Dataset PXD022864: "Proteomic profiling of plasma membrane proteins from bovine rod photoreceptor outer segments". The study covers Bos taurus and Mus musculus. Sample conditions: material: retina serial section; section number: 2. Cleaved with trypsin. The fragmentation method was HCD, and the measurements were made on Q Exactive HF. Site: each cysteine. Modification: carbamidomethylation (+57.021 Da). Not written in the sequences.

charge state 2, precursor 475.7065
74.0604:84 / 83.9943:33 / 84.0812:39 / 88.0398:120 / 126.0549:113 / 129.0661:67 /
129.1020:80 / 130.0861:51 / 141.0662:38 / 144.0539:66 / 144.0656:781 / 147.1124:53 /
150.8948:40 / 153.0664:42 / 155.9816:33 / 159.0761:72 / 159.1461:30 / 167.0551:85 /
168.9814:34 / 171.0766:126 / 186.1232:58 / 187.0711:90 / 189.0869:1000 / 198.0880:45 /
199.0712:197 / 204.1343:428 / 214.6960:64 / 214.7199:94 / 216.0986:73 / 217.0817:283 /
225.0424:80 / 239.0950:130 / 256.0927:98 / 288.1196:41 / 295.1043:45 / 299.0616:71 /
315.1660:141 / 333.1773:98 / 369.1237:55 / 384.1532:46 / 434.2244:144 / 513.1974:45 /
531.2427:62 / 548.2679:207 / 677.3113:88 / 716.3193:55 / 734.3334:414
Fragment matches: 147.1124 = y1 +K, 204.1343 = y2 +G, 333.1773 = y3 +E, 434.2244 = y4 +T, 548.2679 = y5 +N, 677.3113 = y6 +E, 734.3334 = y7 +G, 217.0817 = b2 +DT, 129.1020 = y1-H2O, 130.0861 = y1-NH3, 186.1232 = y2-H2O, 315.1660 = y3-H2O, 531.2427 = y5-NH3, 716.3193 = y7-H2O, 199.0712 = b2-H2O, 256.0927 = b3-H2O, 88.0398 = a1, 189.0869 = a2, 141.0662 = int. TG-H2O, 159.0761 = int. TG, 187.0711 = int. GE, 198.0880 = int. NT-H2O, 216.0986 = int. NT, 288.1196 = int. TGE, 74.0604 = immonium T, 84.0812 = immonium K-NH3
ID: DTGENTEGK
Confidence: very strong
Competing matches: none
Modifications: none; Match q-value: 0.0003; Source protein: S-arrestin (Sag, P20443); Residues: 386-394; Taxon: Mus musculus; Order not fixed by the main ion series: D1-T2